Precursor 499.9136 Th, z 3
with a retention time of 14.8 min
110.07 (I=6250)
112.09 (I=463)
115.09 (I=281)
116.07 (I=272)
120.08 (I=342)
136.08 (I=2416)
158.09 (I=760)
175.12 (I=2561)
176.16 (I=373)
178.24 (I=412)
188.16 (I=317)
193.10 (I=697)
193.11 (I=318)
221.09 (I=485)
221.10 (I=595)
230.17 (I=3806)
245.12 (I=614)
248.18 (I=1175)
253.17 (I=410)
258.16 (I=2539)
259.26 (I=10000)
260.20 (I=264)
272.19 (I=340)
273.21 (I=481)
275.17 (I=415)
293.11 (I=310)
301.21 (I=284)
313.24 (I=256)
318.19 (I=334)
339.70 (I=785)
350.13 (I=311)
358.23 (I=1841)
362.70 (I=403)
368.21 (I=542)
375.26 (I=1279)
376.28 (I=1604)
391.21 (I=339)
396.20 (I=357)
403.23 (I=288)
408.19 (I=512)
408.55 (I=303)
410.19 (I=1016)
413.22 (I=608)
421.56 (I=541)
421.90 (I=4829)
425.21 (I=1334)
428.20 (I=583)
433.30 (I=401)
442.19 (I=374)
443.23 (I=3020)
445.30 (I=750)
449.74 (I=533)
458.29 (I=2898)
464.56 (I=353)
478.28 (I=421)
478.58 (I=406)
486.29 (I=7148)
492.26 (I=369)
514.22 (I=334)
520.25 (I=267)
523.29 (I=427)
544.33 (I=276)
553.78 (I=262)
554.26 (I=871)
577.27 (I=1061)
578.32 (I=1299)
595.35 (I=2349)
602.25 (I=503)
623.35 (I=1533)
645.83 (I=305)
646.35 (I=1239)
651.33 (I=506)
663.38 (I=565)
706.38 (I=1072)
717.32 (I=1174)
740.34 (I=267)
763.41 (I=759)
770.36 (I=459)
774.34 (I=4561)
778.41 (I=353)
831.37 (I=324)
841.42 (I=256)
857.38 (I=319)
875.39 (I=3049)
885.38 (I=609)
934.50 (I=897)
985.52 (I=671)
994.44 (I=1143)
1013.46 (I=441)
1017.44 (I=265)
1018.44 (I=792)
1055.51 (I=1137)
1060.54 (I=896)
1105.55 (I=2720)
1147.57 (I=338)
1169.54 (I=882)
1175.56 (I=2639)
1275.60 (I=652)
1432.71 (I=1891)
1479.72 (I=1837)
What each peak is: 110.07 immonium H; 112.09 immonium R-NH3; 136.08 immonium Y; 158.09 y1-NH3; 175.12 y1; 230.17 whole tag; 245.12 y2-NH3; 273.21 a1; 301.21 b1; 350.13 internal GYE; 358.23 b2; 362.70 b5++; 391.21 b6++; 408.19 y3-NH3; 425.21 y3; 458.29 a3; 486.29 b3; 554.26 y4; 595.35 a4; 623.35 b4; 706.38 b5-H2O; 717.32 y5; 763.41 b6-H2O; 774.34 y6; 857.38 y7-H2O; 875.39 y7; 994.44 y8-H2O; 1055.51 b8-H2O
Call: [TMT6plex]-AGQHTGYEYSR (confidence 0.99)
Modified residues: a TMT 6/10/11-plex tag on the N-terminus
Formula: C62[13C]4H97N18[15N]O21
Monoisotopic mass: 1496.7211 Da
Error: -1.4 ppm
Backbone bonds with an ion: 9 of 10
Source protein: Cystathionine gamma-lyase (mccB, O05394)
Position in protein: 36-46
Measured neutral mass: 1496.719 Da
Order taken from the database: Y9-S10

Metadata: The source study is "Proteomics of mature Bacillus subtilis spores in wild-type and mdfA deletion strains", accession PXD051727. Sample origin: Bacillus subtilis PY79. Sample conditions: strain: PY79; material: mature spores; extract: high pH reversed-phase peptide fraction; fraction: 2. Digestion enzyme: trypsin. Spectrometer: Orbitrap Fusion.